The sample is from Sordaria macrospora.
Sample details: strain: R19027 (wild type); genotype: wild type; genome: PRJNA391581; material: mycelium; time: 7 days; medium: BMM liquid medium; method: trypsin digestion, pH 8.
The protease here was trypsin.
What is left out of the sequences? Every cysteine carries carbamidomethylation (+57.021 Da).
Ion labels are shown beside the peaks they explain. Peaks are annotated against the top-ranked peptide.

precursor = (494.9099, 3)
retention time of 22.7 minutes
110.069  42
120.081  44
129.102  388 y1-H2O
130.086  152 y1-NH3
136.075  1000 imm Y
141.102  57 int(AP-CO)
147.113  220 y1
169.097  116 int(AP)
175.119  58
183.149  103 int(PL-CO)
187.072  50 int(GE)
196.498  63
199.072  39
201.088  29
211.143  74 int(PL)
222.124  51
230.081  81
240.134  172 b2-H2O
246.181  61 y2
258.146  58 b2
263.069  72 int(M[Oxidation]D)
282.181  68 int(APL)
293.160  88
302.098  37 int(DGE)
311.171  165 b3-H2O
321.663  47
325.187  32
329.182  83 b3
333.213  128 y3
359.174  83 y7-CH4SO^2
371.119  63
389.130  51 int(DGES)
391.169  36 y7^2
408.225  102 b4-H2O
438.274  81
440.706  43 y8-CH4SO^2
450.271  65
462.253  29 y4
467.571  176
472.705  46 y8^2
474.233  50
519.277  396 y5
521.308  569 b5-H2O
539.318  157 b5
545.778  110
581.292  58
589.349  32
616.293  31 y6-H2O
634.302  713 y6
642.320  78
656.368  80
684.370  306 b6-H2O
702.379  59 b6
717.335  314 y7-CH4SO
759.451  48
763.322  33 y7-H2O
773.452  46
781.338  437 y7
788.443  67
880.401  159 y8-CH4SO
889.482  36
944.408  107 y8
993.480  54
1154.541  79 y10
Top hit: EKAPLYM[Oxidation]DGESVK (99%)
Mods: oxidation on M7; Error: +0.5 ppm; Backbone bonds with an ion: 10 of 12; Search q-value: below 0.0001; Protein match: Vacuolar protein sorting-associated protein 26 (SMACR_04275, A0A8S9A579); Residues: 34-46; Organism: Sordaria macrospora